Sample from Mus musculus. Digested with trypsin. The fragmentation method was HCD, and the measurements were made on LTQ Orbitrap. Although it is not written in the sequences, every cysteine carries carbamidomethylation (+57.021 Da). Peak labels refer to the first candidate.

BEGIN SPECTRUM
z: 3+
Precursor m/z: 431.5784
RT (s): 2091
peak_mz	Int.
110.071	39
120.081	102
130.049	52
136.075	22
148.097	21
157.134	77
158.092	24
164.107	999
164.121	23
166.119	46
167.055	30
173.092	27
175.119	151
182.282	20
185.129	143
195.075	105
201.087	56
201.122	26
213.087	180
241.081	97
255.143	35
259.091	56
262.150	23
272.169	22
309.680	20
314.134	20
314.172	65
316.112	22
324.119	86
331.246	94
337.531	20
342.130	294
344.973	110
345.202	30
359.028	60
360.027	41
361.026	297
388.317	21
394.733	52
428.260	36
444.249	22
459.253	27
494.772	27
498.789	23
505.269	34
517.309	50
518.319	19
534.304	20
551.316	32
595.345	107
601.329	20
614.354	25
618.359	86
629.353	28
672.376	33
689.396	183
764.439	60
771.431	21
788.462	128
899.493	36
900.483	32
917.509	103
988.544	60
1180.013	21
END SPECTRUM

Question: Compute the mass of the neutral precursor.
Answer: Using (m/z − 1.00728) × 3, the mass is 1291.713 Da.

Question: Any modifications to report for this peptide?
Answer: Yes, it has dimethylation on the N-terminus and dimethylation on K10.

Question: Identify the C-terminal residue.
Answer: Arginine (R).

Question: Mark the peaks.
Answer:
175.12 → y1
331.25 → y2
517.31 → y4
618.36 → y5
309.68 → y5^2
689.40 → y6
345.20 → y6^2
788.46 → y7
394.73 → y7^2
917.51 → y8
459.25 → y8^2
988.54 → y9
494.77 → y9^2
551.32 → y10^2
505.27 → b4
158.09 → y1-NH3
601.33 → y5-NH3
672.38 → y6-NH3
771.43 → y7-NH3
899.49 → y8-H2O
900.48 → y8-NH3
164.11 → a1
157.13 → int(LA-CO)
173.09 → int(AT)
185.13 → int(LA)
201.09 → int(AE)
314.17 → int(LAE)
136.08 → immonium Y

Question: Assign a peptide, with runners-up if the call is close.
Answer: (+28.03)-YLAEVATGEK(+28.03)R
Probability correct: 0.90
Competing matches: none close

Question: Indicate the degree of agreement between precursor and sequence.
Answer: Calculated m/z 431.5785 implies an error of -0.2 ppm.

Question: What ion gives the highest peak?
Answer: The annotation at m/z 164.107 is a1, which stands for the first residue (Y), charge 1+, minus CO.

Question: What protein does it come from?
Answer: 14-3-3 protein gamma (Ywhag, P61982), residues 133 to 143.